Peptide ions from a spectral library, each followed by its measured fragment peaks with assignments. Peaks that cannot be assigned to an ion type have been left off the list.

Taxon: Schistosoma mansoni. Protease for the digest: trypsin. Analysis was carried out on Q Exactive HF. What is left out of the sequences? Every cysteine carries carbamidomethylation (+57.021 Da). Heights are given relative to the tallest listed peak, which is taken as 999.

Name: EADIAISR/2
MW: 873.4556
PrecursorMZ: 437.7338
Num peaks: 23
84.0446 88 immonium E-18
86.0966 759 immonium L/I
88.0396 77 immonium D
102.0550 186 a1
112.0868 32 immonium R-17
157.1329 18 IA-28 internal
173.0918 121 a2
175.1186 145 y1
183.0761 116 b2-18
185.1285 20 IA internal
201.0866 20 b2
201.1233 152 IS internal
245.1236 90 y2-17
262.1505 178 y2
298.1025 108 b3-18
300.1547 49 ADI internal
316.1132 22 b3
375.2341 270 y3
411.1859 79 b4-18
428.2608 16 y4-18
446.2714 999 y4
559.3551 173 y5
674.3829 300 y6
Probability: 0.99

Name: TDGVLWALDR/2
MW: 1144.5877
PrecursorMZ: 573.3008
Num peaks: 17
86.0968 613 immonium L/I
158.0919 22 y1-17
175.1186 230 y1
189.0866 56 a2
217.0815 220 b2
256.0927 26 b3-18
272.1233 26 DGV internal
274.1027 316 b3
300.1706 33 LW internal
355.1589 23 b4-18
371.2063 23 LWA internal
403.2297 40 y3
474.2666 218 y4
660.3450 690 y5
773.4288 999 y6
872.5001 52 y7
929.5139 368 y8
Probability: 0.99

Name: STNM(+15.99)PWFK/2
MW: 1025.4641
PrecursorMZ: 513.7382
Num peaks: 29
74.0606 59 immonium T
84.0810 193 immonium K-17
87.0555 246 immonium N
120.0807 41 immonium F
129.1021 151 y1-18
130.0860 172 y1-17
147.1126 239 y1
161.0917 293 a2
171.0759 121 b2-18
189.0865 164 b2
198.0870 28 TN-18 internal
216.0978 35 TN internal
256.1438 155 PW-28 internal
262.0852 116 NM(+15.99) internal
276.1707 30 y2-18
284.1387 292 PW internal
285.1183 37 b3-18
294.1804 338 y2
303.1297 94 b3
431.1760 30 M(+15.99)PW internal
431.2087 114 PWF internal
450.1656 31 b4
480.2598 99 y3
545.2151 30 NM(+15.99)PW internal
577.3120 999 y4
660.3513 109 y5-64
724.3469 135 y5
774.3936 294 y6-64
838.3932 272 y6
Probability: 0.99